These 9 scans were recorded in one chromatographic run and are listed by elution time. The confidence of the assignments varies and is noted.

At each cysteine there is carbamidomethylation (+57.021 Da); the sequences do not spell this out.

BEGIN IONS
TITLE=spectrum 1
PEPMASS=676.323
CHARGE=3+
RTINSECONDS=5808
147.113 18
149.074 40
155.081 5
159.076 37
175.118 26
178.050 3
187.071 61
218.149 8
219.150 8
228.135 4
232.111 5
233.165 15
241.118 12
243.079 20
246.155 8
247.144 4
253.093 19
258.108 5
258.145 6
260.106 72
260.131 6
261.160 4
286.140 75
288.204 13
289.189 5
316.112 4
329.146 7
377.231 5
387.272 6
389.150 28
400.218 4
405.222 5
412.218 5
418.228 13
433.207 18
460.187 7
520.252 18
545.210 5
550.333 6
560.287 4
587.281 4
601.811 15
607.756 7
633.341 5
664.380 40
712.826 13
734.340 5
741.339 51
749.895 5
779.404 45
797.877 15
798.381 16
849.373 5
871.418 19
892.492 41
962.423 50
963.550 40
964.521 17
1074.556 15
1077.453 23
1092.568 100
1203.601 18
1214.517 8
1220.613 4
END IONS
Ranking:
#1 DAVFIGPLHDPCTADEAAK: 99%
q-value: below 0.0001 | Protein: DUF4440 domain-containing protein (CELE_R102.2, Q21888) | Location: 33-51 | Observed mass: 2025.947 Da
Ions assigned:
286.140 b3
187.071 b2
741.339 y14^2+
962.423 y9
159.076 a2
1077.453 y10
871.418 y16^2+
433.207 b4
147.113 y1
798.381 y15^2+ 13C
797.877 y15^2+
712.826 y13^2+
418.228 y4
1214.517 y11
218.149 y2
607.756 y11^2+
258.145 a3
289.189 y3
405.222 internal-GPLH
400.218 y4-H2O
560.287 internal-PLHDP
316.112 internal-ADE
Looks chimeric with: MQEALDNYVIR (2+), giving y1 175.118, b2 260.106, y2 288.204, y3 387.272, b3 389.150, b4 460.187, y4 550.333, y5 664.380, y6 779.404, y7 892.492, y9 1092.568

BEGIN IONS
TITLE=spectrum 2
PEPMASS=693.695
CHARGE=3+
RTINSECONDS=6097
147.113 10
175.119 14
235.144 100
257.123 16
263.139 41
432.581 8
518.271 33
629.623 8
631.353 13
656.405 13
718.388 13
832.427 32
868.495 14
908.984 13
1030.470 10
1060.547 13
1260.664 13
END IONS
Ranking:
#1 YVVDVDKSIDINSLNTGAR: 90%
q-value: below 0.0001 | Protein: 26S proteasome regulatory subunit 8 (rpt-6, Q9XTT9) | Location: 105-123 | Observed mass: 2078.063 Da
Ions assigned:
235.144 a2
263.139 b2
518.271 y5
832.427 y8
175.119 y1
1260.664 y12
631.353 y6
908.984 y17^2+
718.388 y7
1060.547 y10

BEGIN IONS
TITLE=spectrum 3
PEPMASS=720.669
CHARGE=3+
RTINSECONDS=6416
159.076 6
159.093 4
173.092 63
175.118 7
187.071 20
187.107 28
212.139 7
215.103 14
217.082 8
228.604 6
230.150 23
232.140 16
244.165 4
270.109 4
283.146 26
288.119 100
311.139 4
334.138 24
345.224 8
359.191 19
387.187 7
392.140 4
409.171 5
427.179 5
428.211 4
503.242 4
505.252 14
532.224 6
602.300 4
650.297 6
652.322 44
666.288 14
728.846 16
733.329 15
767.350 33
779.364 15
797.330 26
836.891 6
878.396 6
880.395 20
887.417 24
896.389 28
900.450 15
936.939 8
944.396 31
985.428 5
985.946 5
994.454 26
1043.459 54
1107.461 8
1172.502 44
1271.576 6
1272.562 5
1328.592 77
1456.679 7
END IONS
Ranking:
#1 TADVTDTKGVEFEDFCLGR: 99%
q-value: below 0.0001 | Protein: ATP-dependent RNA helicase cgh-1 (cgh-1, Q95YF3) | Location: 34-52 | Observed mass: 2158.985 Da
Ions assigned:
288.119 b3
1328.592 y11
173.092 b2
1043.459 y8
1172.502 y9
652.322 y5
767.350 y6
187.107 internal-DV-CO
896.389 y7
994.454 y17^2+
230.150 internal-TK
359.191 a4
232.140 y2
728.846 y12^2+
779.364 y13^2+
505.252 y4
215.103 internal-DV
217.082 internal-TD
936.939 y16^2+
345.224 y3
1456.679 y12
387.187 b4
175.118 y1
212.139 internal-TK-H2O
1271.576 y10
836.891 y14^2+
985.946 y17-NH3^2+
270.109 b3-H2O
Looks chimeric with: GEFYFMEM(+15.99)NTR (2+), giving b2 187.071, b3 334.138, y5 666.288, y6 797.330, y7 944.396, y8 1107.461

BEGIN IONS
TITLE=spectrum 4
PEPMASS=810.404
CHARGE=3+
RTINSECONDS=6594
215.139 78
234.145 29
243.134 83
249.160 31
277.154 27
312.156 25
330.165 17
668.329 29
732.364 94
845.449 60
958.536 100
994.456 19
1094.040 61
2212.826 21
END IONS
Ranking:
#1 LESLINRPYFDGQEVYGDVSK: 60%
Observed mass: 2428.190 Da
Ions assigned:
243.134 b2
215.139 a2
1094.040 y19^2+
234.145 y2
668.329 y6
312.156 b3-H2O
330.165 b3

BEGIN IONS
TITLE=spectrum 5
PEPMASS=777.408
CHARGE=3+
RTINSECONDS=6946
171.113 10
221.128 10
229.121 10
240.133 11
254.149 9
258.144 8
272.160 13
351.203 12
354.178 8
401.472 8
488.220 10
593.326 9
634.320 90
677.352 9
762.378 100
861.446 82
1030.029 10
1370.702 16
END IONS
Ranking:
#1 GITFEDVRVPAANVVGAPGEGFK: 90%
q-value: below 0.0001 | Protein: Medium-chain specific acyl-CoA dehydrogenase, mitochondrial (acdh-7, Q22781) | Location: 236-258 | Observed mass: 2329.202 Da
Ions assigned:
762.378 b7
634.320 y6
861.446 y9
1370.702 b13
272.160 b3
351.203 y3
240.133 internal-PAA
1030.029 y20^2+
171.113 b2
254.149 b3-H2O
593.326 b11^2+
677.352 b13-NH3^2+
354.178 internal-PAAN

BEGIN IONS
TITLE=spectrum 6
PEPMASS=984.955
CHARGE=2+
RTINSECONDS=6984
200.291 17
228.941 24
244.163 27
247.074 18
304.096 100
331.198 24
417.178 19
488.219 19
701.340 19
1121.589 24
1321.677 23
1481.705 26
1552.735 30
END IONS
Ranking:
#1 DMGLACAEDGTTLGVFSPK: 90%
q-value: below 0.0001 | Protein: Kinesin-like protein unc-104 (unc-104, P23678) | Location: 444-462 | Observed mass: 1967.895 Da
Ions assigned:
304.096 b3
1552.735 y15
244.163 y2
1481.705 y14
1121.589 y11
331.198 y3
1321.677 y13
488.219 b5
417.178 b4
247.074 b2

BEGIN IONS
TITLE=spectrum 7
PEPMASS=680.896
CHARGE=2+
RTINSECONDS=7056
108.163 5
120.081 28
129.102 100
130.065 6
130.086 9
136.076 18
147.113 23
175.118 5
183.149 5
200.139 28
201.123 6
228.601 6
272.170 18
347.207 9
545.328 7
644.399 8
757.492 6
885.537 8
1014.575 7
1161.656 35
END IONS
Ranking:
#1 AKFEQIVGDLIK: 99%
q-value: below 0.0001 | Protein: Heat shock protein hsp-6 (hsp-6, P11141) | Location: 328-339 | Observed mass: 1359.777 Da
Ions assigned:
129.102 y1-H2O
1161.656 y10
120.081 imm. F
200.139 b2
147.113 y1
347.207 b3
130.086 y1-NH3
644.399 y6
885.537 y8
545.328 y5
1014.575 y9
757.492 y7

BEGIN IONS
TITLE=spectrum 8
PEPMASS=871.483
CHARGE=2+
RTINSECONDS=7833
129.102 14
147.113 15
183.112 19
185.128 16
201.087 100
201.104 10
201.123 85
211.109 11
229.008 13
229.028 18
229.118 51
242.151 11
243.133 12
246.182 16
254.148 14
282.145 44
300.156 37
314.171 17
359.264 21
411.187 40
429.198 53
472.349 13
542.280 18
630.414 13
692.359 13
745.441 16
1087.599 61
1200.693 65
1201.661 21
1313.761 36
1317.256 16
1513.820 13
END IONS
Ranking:
#1 EVAEIIDNLDGTILVK: 99%
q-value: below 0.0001 | Protein: Calponin-homology (CH) domain-containing protein (fln-1, U4PBJ9) | Location: 1431-1446 | Observed mass: 1740.951 Da
Ions assigned:
201.087 internal-AE
201.123 a2
1200.693 y11
1087.599 y10
429.198 b4
229.118 b2
282.145 b3-H2O
411.187 b4-H2O
300.156 b3
1313.761 y12
359.264 y3
542.280 b5
314.171 internal-AEI
745.441 y7
246.182 y2
147.113 y1
129.102 y1-H2O
1513.820 y14
472.349 y4
630.414 y6
243.133 internal-EI
211.109 b2-H2O

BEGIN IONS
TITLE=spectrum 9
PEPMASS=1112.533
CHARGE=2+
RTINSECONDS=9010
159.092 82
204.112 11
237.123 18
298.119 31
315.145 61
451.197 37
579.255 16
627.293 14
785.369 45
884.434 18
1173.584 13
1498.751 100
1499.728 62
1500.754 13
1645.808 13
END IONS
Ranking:
#1 TYWQFPLDAFAVGTYSETK: 90%
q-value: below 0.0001 | Protein: Aspartic protease 1 (asp-1, G5EEI4) | Location: 253-271 | Observed mass: 2223.051 Da
Ions assigned:
1498.751 y14
159.092 imm. W
315.145 internal-WQ
785.369 y7
451.197 b3
237.123 a2
884.434 y8
579.255 b4
627.293 y5
1173.584 y11
1645.808 y15

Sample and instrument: Biological source: Caenorhabditis elegans. The sample: material: whole animals, neuronal proteins labelled by TurboID; genotype: pan-neuronal pkc-1(A160E) gain of function; pan-neuronal TurboID; time: young adult; extract: streptavidin-enriched proteins, total peptides. Cleavage enzyme: trypsin. MS2 spectra: HCD, acquired on Q Exactive HF.